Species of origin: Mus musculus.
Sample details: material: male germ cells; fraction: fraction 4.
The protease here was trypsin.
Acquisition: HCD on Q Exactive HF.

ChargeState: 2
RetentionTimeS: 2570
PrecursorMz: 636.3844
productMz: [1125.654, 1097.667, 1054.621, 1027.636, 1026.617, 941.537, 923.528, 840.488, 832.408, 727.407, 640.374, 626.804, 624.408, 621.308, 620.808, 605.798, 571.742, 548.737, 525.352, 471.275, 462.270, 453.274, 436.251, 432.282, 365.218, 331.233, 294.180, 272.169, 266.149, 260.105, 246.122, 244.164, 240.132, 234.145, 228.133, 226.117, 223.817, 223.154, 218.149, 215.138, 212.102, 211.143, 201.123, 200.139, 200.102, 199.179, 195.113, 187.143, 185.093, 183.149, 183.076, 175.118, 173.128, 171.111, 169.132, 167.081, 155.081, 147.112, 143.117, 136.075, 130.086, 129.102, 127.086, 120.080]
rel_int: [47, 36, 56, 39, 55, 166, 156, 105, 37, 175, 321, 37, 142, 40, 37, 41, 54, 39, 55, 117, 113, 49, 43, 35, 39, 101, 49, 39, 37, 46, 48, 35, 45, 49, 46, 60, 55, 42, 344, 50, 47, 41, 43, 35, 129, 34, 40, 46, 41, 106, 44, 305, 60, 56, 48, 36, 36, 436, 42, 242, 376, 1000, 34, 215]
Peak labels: 147.112 y1, 218.149 y2, 331.233 y3, 432.282 y4, 525.352 b5, 640.374 b6, 727.407 b7, 840.488 b8, 941.537 b9, 471.275 b9++, 1054.621 b10, 1125.654 b11, 129.102 y1-H2O, 130.086 y1-NH3, 200.139 y2-H2O, 201.123 y2-NH3, 436.251 y9-H2O++, 923.528 b9-H2O, 462.270 b9-H2O++, 1097.667 a11, 187.143 int. IT-CO, 215.138 int. IT
Interpretation: RIIAAN(+0.98)SITLAK, 98%
Mods: deamidation on N6; Molecular formula: C56H102N16O17; Calculated mass: 1270.7609 Da; Mass error: -5.2 ppm; Precursor neutral mass: 1270.754 Da; Order not shown by the fragments: R1-A5